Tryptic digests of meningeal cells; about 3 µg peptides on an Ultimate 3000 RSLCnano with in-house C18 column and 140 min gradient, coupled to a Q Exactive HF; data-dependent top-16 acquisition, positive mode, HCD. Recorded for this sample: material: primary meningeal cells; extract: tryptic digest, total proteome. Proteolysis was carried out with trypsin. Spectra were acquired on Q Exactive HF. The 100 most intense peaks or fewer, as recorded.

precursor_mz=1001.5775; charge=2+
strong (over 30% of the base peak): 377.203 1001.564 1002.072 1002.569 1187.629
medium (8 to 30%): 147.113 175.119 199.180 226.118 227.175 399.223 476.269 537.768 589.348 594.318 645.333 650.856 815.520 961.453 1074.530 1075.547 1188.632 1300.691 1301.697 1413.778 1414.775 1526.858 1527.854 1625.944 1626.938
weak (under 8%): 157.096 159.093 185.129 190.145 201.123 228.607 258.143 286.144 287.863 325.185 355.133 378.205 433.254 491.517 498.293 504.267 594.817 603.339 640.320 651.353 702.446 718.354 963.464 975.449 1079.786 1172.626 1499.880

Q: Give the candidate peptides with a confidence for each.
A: RYIPDAMNLILLLVTEK
Probability: 99%

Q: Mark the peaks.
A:
1001.564  precursor²⁺
377.203  y(3)
1002.569  precursor²⁺ 13C2
1002.072  precursor²⁺ 13C
1187.629  b(10)
645.333  b(5)
961.453  b(8)
594.318  b(10)²⁺
1526.858  b(13)
1300.691  b(11)
1301.697  b(11) 13C
1074.530  b(9)
537.768  b(9)²⁺
1414.775  b(12) 13C
147.113  y(1)
1413.778  b(12)
1625.944  b(14)
476.269  y(4)
1188.632  b(10) 13C
650.856  b(11)²⁺
1626.938  b(14) 13C
227.175  int(LI)
589.348  y(5)
199.180  int(LI-CO)
1527.854  b(13) 13C
815.520  y(7)
594.817  b(10)²⁺ 13C
258.143  y(2)-H2O
433.254  b(3)
702.446  y(6)
651.353  b(11)²⁺ 13C
378.205  y(3) 13C
201.123  int(VT)

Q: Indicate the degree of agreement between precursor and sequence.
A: Compared with the calculated m/z (1001.5739), the error amounts to +3.6 ppm.

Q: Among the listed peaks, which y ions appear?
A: y1, y3, y4, y5, y6 and y7.